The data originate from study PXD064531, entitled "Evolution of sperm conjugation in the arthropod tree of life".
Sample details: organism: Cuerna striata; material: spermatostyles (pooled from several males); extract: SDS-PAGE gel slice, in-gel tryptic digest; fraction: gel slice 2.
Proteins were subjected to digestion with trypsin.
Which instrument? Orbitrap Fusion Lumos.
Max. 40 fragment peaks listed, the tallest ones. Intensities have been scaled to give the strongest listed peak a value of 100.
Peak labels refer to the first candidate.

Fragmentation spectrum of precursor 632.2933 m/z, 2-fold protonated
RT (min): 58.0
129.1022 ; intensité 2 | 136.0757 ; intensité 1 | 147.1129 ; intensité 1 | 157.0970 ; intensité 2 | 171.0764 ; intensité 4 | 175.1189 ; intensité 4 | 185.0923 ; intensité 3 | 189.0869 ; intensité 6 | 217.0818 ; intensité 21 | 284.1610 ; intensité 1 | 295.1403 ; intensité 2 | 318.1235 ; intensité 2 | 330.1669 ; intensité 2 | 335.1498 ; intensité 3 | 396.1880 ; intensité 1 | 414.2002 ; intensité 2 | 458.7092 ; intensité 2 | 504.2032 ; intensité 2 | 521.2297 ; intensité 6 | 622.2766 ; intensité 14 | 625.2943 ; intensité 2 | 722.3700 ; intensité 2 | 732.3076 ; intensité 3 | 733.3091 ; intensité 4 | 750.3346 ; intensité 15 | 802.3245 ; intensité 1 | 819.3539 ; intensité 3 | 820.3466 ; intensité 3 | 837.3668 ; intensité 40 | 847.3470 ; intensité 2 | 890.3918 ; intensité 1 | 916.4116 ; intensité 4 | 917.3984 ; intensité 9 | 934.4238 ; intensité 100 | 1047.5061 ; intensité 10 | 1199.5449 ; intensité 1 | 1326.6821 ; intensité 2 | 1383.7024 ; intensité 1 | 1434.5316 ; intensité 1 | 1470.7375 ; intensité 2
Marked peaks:
| m/z | ion |
|---|---|
| 175.1189 | y1 +R |
| 335.1498 | y2 +C[+57.0215] |
| 521.2297 | y3 +W |
| 622.2766 | y4 +T |
| 750.3346 | y5 +Q |
| 837.3668 | y6 +S |
| 934.4238 | y7 +P |
| 1047.5061 | y8 +L |
| 217.0818 | b2 +TD |
| 330.1669 | b3 +L |
| 318.1235 | y2-NH3 |
| 504.2032 | y3-NH3 |
| 733.3091 | y5-NH3 |
| 819.3539 | y6-H2O |
| 820.3466 | y6-NH3 |
| 916.4116 | y7-H2O |
| 917.3984 | y7-NH3 |
| 458.7092 | y7-H2O(2+) |
| 189.0869 | a2 |
| 157.0970 | int(PS-CO) |
| 185.0923 | int(PS) |
| 414.2002 | int(PSQT) |
Best hit: TDLPSQTWC[+57.0215]R [near certain, 99%]
Molecular formula: C53H82N16O18S; Precursor error: +0.5 ppm; Cleavages seen: 8 of 9; Precursor neutral mass: 1262.572 Da